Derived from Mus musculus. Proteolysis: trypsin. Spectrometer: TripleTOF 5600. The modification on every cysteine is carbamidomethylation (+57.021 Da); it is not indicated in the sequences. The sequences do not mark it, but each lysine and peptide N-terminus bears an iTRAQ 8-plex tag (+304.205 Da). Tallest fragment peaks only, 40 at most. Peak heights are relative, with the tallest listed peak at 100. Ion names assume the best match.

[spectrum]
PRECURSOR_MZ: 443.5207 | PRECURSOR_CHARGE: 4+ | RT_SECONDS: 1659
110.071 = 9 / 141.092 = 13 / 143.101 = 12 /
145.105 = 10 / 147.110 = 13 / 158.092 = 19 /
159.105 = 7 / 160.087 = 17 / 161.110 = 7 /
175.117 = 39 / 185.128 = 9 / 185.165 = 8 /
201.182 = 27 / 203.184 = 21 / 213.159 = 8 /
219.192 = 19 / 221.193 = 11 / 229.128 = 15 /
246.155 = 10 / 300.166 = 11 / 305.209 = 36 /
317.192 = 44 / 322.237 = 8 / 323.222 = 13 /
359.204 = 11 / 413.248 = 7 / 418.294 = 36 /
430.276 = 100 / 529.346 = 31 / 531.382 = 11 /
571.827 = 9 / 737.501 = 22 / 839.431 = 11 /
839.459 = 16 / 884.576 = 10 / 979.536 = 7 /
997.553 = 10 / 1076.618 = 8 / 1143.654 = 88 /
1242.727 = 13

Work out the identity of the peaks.
- y1, 175.117
- y2, 246.155
- y3, 317.192
- y4, 430.276
- y5, 529.346
- b1, 737.501
- b2, 884.576
- b5, 1143.654
- b6, 1242.727
- y1-NH3, 158.092
- y2-NH3, 229.128
- y3-NH3, 300.166
- y4-NH3, 413.248
- int. LA, 185.128
- int. VL-CO, 185.165
- int. VL, 213.159
- whole tag, 305.209

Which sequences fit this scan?
KFSGDVVLAAR [99%]

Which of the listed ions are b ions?
b1, b2, b5 and b6.

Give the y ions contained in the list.
y1, y2, y3, y4 and y5.

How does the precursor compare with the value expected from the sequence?
Calculation gives m/z 443.5226, hence an error of -4.3 ppm.

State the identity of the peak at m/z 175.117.
m/z 175.117, ion y1, the last residue (R), charge 1+.